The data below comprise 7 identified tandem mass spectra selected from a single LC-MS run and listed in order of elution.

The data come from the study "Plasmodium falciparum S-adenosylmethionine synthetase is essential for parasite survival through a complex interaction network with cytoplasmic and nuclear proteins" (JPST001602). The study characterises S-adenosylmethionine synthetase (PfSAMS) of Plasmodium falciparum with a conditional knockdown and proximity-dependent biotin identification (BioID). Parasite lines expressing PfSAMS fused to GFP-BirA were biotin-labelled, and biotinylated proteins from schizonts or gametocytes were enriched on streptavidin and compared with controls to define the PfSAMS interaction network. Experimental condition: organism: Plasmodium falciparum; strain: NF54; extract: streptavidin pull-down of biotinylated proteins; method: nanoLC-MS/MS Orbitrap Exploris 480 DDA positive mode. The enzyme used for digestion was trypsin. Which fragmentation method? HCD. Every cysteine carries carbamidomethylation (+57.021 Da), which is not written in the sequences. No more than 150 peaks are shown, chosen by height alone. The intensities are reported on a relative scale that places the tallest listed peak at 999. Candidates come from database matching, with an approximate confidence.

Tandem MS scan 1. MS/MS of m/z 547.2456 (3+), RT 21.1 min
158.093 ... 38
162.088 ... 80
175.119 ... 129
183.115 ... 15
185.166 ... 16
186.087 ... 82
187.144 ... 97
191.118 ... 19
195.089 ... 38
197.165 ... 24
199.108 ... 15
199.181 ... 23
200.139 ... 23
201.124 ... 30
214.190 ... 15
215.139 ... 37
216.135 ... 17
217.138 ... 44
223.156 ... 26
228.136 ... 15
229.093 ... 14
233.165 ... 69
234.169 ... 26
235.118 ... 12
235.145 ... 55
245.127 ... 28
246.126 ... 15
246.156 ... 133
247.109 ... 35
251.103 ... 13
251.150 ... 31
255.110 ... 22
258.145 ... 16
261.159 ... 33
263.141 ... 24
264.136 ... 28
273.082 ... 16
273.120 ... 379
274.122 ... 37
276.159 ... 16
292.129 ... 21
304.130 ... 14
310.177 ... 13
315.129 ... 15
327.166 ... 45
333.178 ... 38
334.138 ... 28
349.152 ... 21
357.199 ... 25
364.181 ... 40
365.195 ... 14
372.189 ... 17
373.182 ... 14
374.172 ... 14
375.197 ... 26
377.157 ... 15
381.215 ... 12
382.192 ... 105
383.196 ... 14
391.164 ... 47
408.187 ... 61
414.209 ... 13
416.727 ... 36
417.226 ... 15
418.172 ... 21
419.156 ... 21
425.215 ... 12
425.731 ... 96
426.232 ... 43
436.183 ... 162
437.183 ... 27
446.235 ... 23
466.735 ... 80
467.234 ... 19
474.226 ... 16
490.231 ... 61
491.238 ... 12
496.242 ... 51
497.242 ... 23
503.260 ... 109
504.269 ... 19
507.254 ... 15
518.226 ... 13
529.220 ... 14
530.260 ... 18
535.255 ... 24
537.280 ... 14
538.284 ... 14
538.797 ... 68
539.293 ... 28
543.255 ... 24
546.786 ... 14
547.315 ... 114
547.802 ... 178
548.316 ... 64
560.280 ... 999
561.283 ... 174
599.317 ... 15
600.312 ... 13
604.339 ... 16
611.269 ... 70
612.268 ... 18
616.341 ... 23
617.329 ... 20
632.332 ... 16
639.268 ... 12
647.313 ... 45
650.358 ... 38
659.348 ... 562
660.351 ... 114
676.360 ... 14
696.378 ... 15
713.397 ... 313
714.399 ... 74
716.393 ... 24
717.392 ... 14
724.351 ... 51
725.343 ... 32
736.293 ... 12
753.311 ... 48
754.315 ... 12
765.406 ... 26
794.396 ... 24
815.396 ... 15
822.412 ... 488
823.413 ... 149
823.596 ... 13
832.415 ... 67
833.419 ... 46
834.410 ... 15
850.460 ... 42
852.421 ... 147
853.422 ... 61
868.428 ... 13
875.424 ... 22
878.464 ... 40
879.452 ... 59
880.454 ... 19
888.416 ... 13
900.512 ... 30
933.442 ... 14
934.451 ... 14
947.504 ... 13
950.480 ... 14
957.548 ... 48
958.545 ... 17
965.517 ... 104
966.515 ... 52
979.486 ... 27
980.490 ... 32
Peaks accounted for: y2 276.159, y3 333.178, y4 496.242, y5 611.269, y6 724.351, b2 228.136, b3 365.195, b5 639.268, b6 753.311, b6²⁺ 377.157, y2-H2O 258.145, a2 200.139, y4+i 497.242, y5+i 612.268, b6+i 754.315
Best candidate: NLHCNNYLDYGEK [90%]
Calculated mass: 1638.7097 Da
Measured neutral mass: 1638.715 Da

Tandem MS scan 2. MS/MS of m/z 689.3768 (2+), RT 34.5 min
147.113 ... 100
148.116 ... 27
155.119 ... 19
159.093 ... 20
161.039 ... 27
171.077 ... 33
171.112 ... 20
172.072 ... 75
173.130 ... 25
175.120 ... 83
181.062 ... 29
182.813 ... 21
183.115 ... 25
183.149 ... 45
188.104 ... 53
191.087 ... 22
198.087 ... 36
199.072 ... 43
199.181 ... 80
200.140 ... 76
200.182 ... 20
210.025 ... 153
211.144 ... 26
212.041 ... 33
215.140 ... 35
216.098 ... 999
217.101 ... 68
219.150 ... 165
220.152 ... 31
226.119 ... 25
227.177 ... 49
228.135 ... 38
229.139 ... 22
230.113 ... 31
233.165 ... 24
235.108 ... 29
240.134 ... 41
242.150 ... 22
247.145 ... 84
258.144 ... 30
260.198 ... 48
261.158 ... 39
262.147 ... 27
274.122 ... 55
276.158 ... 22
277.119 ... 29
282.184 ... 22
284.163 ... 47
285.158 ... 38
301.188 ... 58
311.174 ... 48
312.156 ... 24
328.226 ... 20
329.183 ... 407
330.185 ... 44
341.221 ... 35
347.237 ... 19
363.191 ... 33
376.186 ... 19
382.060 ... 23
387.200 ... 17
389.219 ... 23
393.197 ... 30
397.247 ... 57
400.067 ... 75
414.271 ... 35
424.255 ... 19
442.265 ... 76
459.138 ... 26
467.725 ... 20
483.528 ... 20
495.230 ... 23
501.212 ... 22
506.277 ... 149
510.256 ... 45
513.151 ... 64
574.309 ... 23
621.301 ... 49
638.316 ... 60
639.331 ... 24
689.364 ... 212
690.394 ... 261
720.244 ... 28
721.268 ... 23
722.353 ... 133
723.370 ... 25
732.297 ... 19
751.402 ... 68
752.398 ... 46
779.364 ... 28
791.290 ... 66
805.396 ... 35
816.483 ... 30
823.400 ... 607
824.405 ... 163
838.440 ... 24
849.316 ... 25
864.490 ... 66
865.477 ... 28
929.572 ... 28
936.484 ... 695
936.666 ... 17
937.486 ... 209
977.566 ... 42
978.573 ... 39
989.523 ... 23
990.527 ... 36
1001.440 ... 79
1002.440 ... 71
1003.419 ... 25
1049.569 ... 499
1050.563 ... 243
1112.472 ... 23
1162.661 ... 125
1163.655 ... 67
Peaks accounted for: y1 175.120, y3 393.197, y4 506.277, y5 621.301, y6 722.353, y7 823.400, y8 936.484, y9 1049.569, y10 1162.661, b2 216.098, b3 329.183, b4 442.265, y7-H2O 805.396, b2-H2O 198.087, b2-NH3 199.072, b3-H2O 311.174, b3-NH3 312.156, b4-H2O 424.255, a2 188.104, a3 301.188, a4 414.271, internal IL-CO 199.181, internal NI-CO 200.140, internal IT 215.140, internal IL 227.177, internal NI 228.135, internal LIT 328.226, internal NIL 341.221, internal IL-CO+i 200.182, b2+i 217.101, b3+i 330.185, y7+i 824.405, y8+i 937.486, y9+i 1050.563, y10+i 1163.655
Best candidate: TNILITTDLMSR [99%]
Calculated mass: 1376.7334 Da
Measured neutral mass: 1376.739 Da

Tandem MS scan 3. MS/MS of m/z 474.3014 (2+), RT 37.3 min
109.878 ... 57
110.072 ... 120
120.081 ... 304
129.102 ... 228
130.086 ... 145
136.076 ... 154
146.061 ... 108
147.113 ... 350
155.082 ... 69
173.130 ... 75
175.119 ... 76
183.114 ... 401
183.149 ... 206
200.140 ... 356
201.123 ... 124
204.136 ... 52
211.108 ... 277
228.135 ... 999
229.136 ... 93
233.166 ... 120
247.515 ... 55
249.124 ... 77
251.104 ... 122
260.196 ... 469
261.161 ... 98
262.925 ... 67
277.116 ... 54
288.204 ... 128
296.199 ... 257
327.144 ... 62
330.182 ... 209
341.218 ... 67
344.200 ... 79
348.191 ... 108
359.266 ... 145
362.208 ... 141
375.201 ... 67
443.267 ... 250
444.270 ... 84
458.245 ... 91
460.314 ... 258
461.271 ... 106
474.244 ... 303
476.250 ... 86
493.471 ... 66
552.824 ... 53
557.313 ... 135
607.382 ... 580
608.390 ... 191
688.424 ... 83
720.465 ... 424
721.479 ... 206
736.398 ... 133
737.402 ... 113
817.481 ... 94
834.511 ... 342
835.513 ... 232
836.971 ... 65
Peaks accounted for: y1 147.113, y2 260.196, y3 359.266, y4 460.314, y5 607.382, y6 720.465, y7 834.511, b2 228.135, b3 341.218, y1-H2O 129.102, y1-NH3 130.086, y7-NH3 817.481, b2-NH3 211.108, a2 200.140, internal TV-CO 173.130, internal TV-H2O 183.114, internal TV 201.123, internal IF-CO 233.166, internal FT 249.124, internal IF 261.161, internal FTV-H2O 330.182, internal IFT-H2O 344.200, internal FTV 348.191, internal IFT 362.208, internal NIF 375.201, internal NIFT 476.250, F immonium 120.081, b2+i 229.136, y5+i 608.390, y7+i 835.513
Best candidate: LNIFTVIK [99%]
Calculated mass: 946.5852 Da
Measured neutral mass: 946.588 Da

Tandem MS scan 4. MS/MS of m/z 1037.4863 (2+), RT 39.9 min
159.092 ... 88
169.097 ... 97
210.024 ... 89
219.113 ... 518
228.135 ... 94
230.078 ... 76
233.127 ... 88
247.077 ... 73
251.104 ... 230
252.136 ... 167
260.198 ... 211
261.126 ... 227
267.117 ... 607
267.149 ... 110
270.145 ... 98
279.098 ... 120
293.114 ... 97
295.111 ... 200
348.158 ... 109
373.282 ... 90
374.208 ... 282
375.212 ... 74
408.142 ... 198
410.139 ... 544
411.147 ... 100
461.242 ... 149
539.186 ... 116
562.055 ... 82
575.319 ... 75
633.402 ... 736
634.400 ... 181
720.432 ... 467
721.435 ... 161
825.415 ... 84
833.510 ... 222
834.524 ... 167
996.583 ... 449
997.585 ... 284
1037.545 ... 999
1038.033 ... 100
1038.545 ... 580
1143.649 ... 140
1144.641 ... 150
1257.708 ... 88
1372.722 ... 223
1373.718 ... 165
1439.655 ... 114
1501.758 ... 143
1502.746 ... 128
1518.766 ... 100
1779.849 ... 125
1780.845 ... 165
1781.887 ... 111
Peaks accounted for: y2 260.198, y3 373.282, y5 633.402, y6 720.432, y7 833.510, y8 996.583, y9 1143.649, y10 1257.708, y11 1372.722, y12 1501.758, y14 1779.849, b2 295.111, b3 410.139, a2 267.117, internal DN 230.078, internal PY-CO 233.127, internal MD 247.077, internal DY-CO 251.104, internal PY 261.126, internal DY 279.098, internal YE 293.114, internal SPY 348.158, internal PYI 374.208, internal DYE 408.142, internal YLSP 461.242, internal MDYE 539.186, internal PYI+i 375.212, y5+i 634.400, y6+i 721.435, y8+i 997.585, y11+i 1373.718, y14+i 1780.845
Best candidate: YMDYEDNFYLSPYIIK [99%]
Calculated mass: 2072.9441 Da
Measured neutral mass: 2072.958 Da

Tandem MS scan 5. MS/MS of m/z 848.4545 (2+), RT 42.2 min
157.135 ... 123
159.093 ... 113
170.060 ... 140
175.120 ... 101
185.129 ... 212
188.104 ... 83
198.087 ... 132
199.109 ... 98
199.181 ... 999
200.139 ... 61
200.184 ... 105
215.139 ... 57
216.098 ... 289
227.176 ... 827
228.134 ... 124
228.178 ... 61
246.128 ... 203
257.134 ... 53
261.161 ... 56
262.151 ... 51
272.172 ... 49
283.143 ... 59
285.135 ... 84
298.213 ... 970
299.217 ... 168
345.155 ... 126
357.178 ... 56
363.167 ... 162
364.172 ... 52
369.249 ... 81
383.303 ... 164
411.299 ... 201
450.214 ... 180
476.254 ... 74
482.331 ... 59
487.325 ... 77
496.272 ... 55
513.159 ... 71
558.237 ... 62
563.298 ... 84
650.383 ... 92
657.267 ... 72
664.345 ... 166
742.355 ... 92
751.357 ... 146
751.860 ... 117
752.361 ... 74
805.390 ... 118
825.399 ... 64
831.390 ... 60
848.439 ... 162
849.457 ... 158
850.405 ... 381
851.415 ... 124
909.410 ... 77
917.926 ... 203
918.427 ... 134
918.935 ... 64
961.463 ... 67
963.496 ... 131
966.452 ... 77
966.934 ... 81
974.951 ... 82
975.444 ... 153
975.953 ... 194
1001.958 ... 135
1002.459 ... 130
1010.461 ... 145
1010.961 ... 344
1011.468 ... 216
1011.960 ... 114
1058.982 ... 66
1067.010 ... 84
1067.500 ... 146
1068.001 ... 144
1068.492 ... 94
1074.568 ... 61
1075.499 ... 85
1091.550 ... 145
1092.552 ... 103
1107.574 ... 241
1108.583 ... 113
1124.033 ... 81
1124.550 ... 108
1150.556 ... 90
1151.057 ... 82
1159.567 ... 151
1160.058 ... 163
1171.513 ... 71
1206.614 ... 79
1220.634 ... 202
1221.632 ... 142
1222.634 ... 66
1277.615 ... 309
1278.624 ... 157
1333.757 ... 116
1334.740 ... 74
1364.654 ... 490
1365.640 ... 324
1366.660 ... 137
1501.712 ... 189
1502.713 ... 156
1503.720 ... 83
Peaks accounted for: y4 487.325, y5 650.383, y9 1107.574, y10 1220.634, y11 1333.757, b2 216.098, b3 363.167, b4 476.254, b2-H2O 198.087, b3-H2O 345.155, a2 188.104, b3+i 364.172, y9+i 1108.583, y10+i 1221.632, y10+2i 1222.634
Best candidate: NTFLINDDIYNLIK [90%]
Calculated mass: 1694.8879 Da
Measured neutral mass: 1694.894 Da

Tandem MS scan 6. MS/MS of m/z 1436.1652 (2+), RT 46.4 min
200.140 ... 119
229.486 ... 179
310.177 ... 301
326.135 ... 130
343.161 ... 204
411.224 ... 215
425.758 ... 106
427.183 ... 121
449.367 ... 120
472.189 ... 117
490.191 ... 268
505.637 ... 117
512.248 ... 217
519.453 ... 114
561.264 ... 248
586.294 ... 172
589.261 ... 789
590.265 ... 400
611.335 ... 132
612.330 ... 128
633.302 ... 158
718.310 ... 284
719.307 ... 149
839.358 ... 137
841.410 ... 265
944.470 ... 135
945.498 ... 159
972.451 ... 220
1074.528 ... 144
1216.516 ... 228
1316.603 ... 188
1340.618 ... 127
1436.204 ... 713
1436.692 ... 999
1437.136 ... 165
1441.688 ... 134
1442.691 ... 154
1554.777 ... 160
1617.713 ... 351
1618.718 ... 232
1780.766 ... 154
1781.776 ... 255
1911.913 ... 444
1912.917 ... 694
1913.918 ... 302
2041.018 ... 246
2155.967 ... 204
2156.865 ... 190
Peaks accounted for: y4 512.248, y7 841.410, y8 972.451, y10 1216.516, y14 1617.713, y15 1780.766, b3 343.161, b8 944.470, b3-NH3 326.135, b5-NH3 586.294, b9-NH3 1074.528, a2 200.140, y14+i 1618.718, y15+i 1781.776
Best candidate: QVDLFLNNFYSSQVEDMSLESFMK [90%]
Calculated mass: 2870.3143 Da
Measured neutral mass: 2870.316 Da

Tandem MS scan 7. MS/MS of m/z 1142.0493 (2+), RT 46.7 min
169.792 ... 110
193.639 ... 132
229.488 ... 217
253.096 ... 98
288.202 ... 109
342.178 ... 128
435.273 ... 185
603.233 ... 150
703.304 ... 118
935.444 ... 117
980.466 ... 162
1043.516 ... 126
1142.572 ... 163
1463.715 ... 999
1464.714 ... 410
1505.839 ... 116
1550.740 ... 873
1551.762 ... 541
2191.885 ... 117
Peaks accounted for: y2 288.202, y3 435.273, y8 980.466, y12 1463.715, y13 1550.740, internal LNN 342.178, y12+i 1464.714
Best candidate: YDLNNISPSWLNAMNDFLR [90%]
Calculated mass: 2282.0790 Da
Measured neutral mass: 2282.084 Da